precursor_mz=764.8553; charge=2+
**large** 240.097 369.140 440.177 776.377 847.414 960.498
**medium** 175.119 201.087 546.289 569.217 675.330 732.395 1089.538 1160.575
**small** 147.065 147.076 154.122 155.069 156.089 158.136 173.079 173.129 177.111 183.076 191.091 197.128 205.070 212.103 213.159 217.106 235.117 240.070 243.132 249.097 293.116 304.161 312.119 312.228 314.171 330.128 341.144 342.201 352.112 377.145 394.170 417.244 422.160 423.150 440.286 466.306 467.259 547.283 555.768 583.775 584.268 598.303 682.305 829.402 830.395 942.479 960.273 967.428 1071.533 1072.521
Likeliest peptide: (pyro)-QQEAELATEELER [high]
Elemental formula: C63H101N17O27
Mass error: -6.0 ppm
Matched intensity: 75%
Bond coverage: 11 of 12
From protein: CASP C-terminal domain-containing protein (CHLRE_04g223900v5, A0A2K3DUF8)
Location: 182-194
Organism: Chlamydomonas reinhardtii
Fragment ions: y1 175.119 | y2 304.161 | y3 417.244 | y4 546.289 | y5 675.330 | y6 776.377 | y7 847.414 | y8 960.498 | y9 1089.538 | y10 1160.575 | b2 240.097 | b3 369.140 | b4 440.177 | b5 569.217 | b6 682.305 | y7-H2O 829.402 | y7-NH3 830.395 | y8-H2O 942.479 | y9-H2O 1071.533 | y9-NH3 1072.521 | b3-NH3 352.112 | b4-NH3 423.150 | a2 212.103 | a3 341.144 | internal-EA-H2O 183.076 | internal-EA 201.087 | internal-EL 243.132 | internal-EAE-H2O 312.119 | internal-AEL 314.171 | internal-EAE 330.128

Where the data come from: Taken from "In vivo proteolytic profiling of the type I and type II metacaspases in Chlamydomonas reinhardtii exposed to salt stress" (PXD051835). The sample is from Chlamydomonas reinhardtii. Recorded for this sample: material: cells; extract: N-terminal peptides enriched by strong cation exchange; mix: wild type (light label) and metacaspase mutant (heavy label). enzyme=trypsin. These are HCD spectra acquired on Q Exactive HF.